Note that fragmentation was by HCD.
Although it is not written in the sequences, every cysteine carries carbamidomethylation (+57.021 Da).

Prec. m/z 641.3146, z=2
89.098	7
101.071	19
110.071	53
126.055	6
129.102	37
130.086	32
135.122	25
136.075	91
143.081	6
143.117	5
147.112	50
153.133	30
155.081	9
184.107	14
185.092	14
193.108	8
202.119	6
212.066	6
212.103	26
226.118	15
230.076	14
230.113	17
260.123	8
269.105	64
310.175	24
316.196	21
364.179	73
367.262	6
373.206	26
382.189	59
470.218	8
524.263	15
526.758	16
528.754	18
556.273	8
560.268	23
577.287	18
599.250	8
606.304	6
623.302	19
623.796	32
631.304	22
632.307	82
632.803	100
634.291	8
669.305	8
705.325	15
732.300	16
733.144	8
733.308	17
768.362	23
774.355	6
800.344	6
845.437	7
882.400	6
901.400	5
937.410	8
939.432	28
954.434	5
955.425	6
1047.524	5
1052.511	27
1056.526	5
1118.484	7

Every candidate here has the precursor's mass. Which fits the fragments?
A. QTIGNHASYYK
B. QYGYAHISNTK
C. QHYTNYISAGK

Option: A; peptide: QTIGNHASYYK. b and y ions matched: 12 for A, 2 for B and 2 for C.

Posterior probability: 0.99
Ion assignments:
y1: 147.11
y2: 310.18
y4: 560.27
y5: 631.30
y6: 768.36
y7: 882.40
y8: 939.43
y8^2: 470.22
y9: 1052.51
y9^2: 526.76
y10^2: 577.29
b2: 230.11
y1-18: 129.10
y1-17: 130.09
b2-18: 212.10
b6-17: 634.29
b7-17: 705.33
b9-18: 954.43
b9-17: 955.43
b10-17: 1118.48
a1: 101.07
a2: 202.12
p-18^2: 632.31
p-17^2: 632.80
imm. H: 110.07
imm. Y: 136.08